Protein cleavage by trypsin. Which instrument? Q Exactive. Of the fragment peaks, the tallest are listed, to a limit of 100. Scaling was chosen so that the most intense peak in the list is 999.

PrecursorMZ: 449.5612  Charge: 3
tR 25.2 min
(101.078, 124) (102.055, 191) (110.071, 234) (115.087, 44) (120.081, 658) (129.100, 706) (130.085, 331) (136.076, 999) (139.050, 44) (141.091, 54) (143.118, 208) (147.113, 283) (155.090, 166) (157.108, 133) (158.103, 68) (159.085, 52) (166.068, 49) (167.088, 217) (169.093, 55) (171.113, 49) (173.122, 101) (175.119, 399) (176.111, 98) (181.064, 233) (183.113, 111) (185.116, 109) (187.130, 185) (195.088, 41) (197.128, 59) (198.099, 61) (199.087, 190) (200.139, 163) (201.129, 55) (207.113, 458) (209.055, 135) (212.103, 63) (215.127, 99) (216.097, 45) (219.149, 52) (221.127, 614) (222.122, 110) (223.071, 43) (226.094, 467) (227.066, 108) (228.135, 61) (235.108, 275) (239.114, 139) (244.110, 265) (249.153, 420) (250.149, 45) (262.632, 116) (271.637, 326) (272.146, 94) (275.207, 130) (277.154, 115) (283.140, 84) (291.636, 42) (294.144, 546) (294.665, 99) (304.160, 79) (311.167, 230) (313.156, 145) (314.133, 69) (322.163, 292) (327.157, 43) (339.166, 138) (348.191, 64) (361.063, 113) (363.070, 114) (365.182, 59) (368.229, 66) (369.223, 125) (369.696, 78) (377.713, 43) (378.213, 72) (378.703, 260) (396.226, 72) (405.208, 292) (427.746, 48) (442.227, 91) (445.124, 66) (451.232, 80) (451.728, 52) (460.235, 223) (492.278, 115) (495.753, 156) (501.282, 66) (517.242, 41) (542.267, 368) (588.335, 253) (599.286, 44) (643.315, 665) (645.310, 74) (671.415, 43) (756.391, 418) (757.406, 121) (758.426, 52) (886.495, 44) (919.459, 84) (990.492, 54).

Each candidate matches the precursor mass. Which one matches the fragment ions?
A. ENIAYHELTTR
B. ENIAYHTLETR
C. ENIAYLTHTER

ENIAYLTHTER, option C. b and y ions matched in the spectrum: 7 for A, 8 for B and 13 for C.

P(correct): 99%
Fragment ions:
136.076  Y immonium
643.315  y5+
756.391  y6+
175.119  y1+
542.267  y4+
271.637  y4++
405.208  y3+
322.163  y5++
378.703  y6++
110.071  H immonium
460.235  y7++
102.055  a1+
495.753  y8++
313.156  y5-H2O++
339.166  b3-H2O+
157.108  y1-H2O+
262.632  y4-H2O++
227.066  b2-NH3+
919.459  y7+
451.232  y7-H2O++
304.160  y2+
369.696  y6-H2O++
348.191  internal IAY
990.492  y8+
216.097  a2+